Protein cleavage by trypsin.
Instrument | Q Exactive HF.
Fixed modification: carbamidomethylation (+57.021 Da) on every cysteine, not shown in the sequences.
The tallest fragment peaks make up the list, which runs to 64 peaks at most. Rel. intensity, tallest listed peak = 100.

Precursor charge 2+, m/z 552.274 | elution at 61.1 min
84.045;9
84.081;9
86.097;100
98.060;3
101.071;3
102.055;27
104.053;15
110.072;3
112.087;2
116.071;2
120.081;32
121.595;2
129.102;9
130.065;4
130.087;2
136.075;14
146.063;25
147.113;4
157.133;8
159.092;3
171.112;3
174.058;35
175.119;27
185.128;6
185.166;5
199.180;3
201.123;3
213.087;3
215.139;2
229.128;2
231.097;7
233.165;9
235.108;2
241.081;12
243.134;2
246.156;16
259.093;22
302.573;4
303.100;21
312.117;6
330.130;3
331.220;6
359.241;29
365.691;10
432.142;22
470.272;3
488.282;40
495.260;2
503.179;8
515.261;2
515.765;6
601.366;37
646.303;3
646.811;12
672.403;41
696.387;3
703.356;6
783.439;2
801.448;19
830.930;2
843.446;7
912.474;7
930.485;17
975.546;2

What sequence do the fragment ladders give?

At charge 2+, a precursor m/z of 552.274 gives a neutral mass of 1102.533 Da.

We read the y series from the C-terminus, starting from water plus a proton (19.018):
y1 175.119: +156.101 = R
y2 246.156: +71.037 = A
y3 359.241: +113.085 = L/I
y4 488.282: +129.041 = E
y5 601.366: +113.084 = L/I
y6 672.403: +71.037 = A
y7 801.448: +129.045 = E
y8 930.485: +129.037 = E
From the last y ion up to MH+: 173.06 = M with the terminal +42.01

b ions: N-terminus first, starting mass one proton (1.007):
b1 174.058: +173.051 = M with the terminal +42.01
b2 303.100: +129.042 = E
b3 432.142: +129.042 = E
b4 503.179: +71.037 = A

The peptide comes out as [+42.0106]-MEEALELAR, calculated mass 1102.533 Da. Note that the steps do not separate L from I.

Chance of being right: 0.99
Marked peaks:
84.045	Imm-E-H2O
86.097	Imm-L/I
102.055	Imm-E
104.053	Imm-M
112.087	Imm-R-NH3
146.063	a1
157.133	internal-AL-CO
174.058	b1
175.119	y1
185.128	internal-AL
215.139	internal-LE-CO
229.128	y2-NH3
231.097	internal-EE-CO
241.081	internal-EE-H2O
243.134	internal-LE
246.156	y2
259.093	internal-EE
303.100	b2
312.117	internal-EEA-H2O
330.130	internal-EEA
359.241	y3
432.142	b3
470.272	y4-H2O
488.282	y4
503.179	b4
601.366	y5
672.403	y6
783.439	y7-H2O
801.448	y7
912.474	y8-H2O
930.485	y8